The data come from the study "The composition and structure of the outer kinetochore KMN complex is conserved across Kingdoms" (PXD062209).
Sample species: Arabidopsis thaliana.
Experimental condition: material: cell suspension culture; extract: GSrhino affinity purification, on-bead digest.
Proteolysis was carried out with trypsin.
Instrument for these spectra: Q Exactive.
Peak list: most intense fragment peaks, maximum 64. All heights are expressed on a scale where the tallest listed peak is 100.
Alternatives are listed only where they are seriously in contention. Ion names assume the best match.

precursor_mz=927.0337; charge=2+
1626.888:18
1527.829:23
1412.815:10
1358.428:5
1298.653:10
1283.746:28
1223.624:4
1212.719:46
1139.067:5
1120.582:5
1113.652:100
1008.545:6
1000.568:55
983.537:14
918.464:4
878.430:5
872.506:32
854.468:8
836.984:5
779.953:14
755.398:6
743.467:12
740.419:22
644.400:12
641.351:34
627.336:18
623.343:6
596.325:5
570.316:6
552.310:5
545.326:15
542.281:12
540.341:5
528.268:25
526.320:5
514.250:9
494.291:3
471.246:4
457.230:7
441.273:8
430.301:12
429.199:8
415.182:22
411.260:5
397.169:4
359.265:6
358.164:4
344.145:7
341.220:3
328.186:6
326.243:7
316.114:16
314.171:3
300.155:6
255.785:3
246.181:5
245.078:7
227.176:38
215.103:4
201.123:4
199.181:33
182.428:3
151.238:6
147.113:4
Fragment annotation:
m/z 147.113: y1 +K
m/z 246.181: y2 +V
m/z 359.265: y3 +L
m/z 430.301: y4 +A
m/z 545.326: y5 +D
m/z 644.400: y6 +V
m/z 743.467: y7 +V
m/z 872.506: y8 +E
m/z 1000.568: y9 +Q
m/z 1113.652: y10 +L
m/z 1212.719: y11 +V
m/z 1283.746: y12 +A
m/z 1412.815: y13 +E
m/z 1527.829: y14 +D
m/z 1626.888: y15 +V
m/z 227.176: b2 +LL
m/z 326.243: b3 +V
m/z 441.273: b4 +D
m/z 570.316: b5 +E
m/z 641.351: b6 +A
m/z 740.419: b7 +V
m/z 983.537: y9-17
m/z 552.310: b5-18
m/z 623.343: b6-18
m/z 199.181: a2
m/z 215.103: VD internal
m/z 245.078: DE internal
m/z 300.155: EAV internal
m/z 314.171: VVD internal
m/z 316.114: DEA internal
m/z 328.186: LVD internal
m/z 341.220: VLQ internal
m/z 344.145: VDE internal
m/z 415.182: VDEA internal
m/z 457.230: LVDE internal
Best candidate: LLVDEAVLQEVVDALVK
ID confidence: very strong
Mods: none; Calculated monoisotopic mass: 1852.0557 Da; Matched intensity: 76%; Cleavages seen: 15 of 16; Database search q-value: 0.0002; Neutral mass: 1852.053 Da; Order not fixed by the main ion series: none